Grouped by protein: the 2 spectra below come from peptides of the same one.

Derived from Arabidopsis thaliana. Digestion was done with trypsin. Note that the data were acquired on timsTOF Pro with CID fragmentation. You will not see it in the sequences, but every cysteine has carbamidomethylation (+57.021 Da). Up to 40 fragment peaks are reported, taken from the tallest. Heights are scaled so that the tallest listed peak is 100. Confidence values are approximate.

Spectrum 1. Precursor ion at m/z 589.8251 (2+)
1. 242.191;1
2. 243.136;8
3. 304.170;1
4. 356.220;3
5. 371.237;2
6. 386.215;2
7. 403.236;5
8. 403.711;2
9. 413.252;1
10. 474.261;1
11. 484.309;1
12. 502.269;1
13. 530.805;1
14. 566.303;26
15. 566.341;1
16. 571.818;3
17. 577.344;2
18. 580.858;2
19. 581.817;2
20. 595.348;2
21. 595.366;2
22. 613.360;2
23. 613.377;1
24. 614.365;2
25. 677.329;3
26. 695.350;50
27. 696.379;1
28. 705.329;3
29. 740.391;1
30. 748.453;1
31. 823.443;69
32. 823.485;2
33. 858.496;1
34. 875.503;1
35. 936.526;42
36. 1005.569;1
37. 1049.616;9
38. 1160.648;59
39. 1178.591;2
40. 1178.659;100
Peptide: ELLKEYVER [99%]
What each peak is: {"internal-LK": 242.19, "b_2": 243.14, "y_2": 304.17, "b_3": 356.22, "internal-LKE": 371.24, "y_3-NH3": 386.22, "y_3": 403.24, "y_6-NH3^2": 403.71, "y_4": 566.30, "b_5-H2O": 595.35, "b_5": 613.36, "y_5-H2O": 677.33, "y_5": 695.35, "y_6": 823.44, "b_7": 875.50, "y_7": 936.53, "y_8": 1049.62, "precursor": 1178.66}

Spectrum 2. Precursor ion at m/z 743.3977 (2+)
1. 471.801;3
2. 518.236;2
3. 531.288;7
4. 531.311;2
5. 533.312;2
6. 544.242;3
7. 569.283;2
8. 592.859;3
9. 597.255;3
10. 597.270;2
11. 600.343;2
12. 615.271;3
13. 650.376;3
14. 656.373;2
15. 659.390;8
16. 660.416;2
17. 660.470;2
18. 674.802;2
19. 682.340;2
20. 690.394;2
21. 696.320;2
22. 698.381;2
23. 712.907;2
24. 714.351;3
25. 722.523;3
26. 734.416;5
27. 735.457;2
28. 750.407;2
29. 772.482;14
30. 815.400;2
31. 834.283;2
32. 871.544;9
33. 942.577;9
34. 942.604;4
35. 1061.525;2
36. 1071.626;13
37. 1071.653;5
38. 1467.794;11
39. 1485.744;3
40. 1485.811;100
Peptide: EGDIEAVLKDIAGR [99%]
What each peak is: {"y_9^2": 471.80, "y_5": 531.29, "y_11^2": 592.86, "b_6-H2O": 597.26, "b_6": 615.27, "y_12^2": 650.38, "y_6": 659.39, "b_7-H2O": 696.32, "b_7": 714.35, "y_7": 772.48, "y_8": 871.54, "y_9": 942.58, "y_10": 1071.63, "precursor": 1485.81}

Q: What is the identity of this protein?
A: Protein THYLAKOID FORMATION 1, chloroplastic (THF1, Q9SKT0).

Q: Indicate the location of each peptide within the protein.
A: EGDIEAVLKDIAGR (177-190), ELLKEYVER (255-263).

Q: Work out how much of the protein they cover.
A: Sequence coverage is 8% (23 of 300 residues).